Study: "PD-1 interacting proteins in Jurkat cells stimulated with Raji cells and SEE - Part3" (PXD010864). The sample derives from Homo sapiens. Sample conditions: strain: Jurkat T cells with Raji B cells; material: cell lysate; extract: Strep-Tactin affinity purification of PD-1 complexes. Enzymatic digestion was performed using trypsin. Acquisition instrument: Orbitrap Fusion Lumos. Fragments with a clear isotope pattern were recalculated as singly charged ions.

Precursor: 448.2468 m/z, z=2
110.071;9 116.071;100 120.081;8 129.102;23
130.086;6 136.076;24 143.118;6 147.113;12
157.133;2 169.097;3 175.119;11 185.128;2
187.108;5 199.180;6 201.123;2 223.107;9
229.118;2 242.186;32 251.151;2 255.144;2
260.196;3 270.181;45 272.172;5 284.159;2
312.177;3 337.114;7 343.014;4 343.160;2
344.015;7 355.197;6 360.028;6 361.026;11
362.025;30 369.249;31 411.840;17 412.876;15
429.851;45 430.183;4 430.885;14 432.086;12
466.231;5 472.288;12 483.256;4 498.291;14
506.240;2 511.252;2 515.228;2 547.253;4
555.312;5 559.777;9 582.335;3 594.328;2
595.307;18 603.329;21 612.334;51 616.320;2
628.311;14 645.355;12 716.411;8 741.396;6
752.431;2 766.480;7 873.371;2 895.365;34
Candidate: (cam)-VLVEGGPAP
Assignment confidence: leaning, 70%
Neutral mass: 894.479 Da
What each peak is: y1 116.071; a1 129.102; y2-H2O 169.097; y2 187.108; a2 242.186; b2 270.181; y3 284.159; int VEGG 343.160; b3 369.249; b4 498.291; b5 555.312; b6-H2O 594.328; b6 612.334